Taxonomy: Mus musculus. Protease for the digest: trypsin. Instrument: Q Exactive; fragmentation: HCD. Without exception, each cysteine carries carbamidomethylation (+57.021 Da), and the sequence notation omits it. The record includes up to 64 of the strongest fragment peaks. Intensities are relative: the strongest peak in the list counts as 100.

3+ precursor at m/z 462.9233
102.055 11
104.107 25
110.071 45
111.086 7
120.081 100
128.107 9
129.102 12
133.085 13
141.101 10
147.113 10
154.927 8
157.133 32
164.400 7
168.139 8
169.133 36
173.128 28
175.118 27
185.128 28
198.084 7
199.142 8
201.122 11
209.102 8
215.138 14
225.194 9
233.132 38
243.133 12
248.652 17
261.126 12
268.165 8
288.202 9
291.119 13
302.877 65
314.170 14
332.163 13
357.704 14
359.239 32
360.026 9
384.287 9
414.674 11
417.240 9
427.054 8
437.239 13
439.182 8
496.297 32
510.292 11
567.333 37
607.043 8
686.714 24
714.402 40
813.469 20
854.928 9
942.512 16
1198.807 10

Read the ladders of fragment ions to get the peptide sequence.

The 3+ precursor at m/z 462.9233 corresponds to a neutral mass of 1385.748 Da.

y series, read from the C-terminus, beginning at water plus a proton (19.018):
y1 175.118: +156.100 = R
y2 288.202: +113.084 = L/I
y3 359.239: +71.037 = A
y4 496.297: +137.058 = H
y5 567.333: +71.036 = A
y6 714.402: +147.069 = F
y7 813.469: +99.067 = V
y8 942.512: +129.043 = E
MH+ minus the last y ion: 444.24 = a gap of unknown composition

Starting from a proton (1.007), the b series reads from the N-terminus:
b2 261.126: +260.119 = perhaps L/I + M(+15.99), or P + Y (order unknown)
b3 332.163: +71.037 = A

Joining the ladders at b 332.163 and y 942.512: 113.09 = L/I

Combined: {260.119}ALEVFAHALR. These steps give only the mass of each gap. L is written for L/I.

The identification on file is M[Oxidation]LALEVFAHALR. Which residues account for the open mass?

Gap 260.119 -> M[Oxidation]L (260.119)
Its calculated mass is 1385.749 Da, and the precursor gives 1385.748.

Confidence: very strong
Fragment assignments: 102.055 (immonium E), 110.071 (immonium H), 120.081 (immonium F), 157.133 (internal LA-CO), 175.118 (y1), 185.128 (internal LA), 209.102 (internal AH), 215.138 (internal LE-CO), 233.132 (a2), 243.133 (internal LE), 248.652 (y4++), 261.126 (b2), 268.165 (b3-CH4SO), 288.202 (y2), 314.170 (internal ALE), 332.163 (b3), 357.704 (y6++), 359.239 (y3), 496.297 (y4), 510.292 (b5-CH4SO), 567.333 (y5), 714.402 (y6), 813.469 (y7), 942.512 (y8)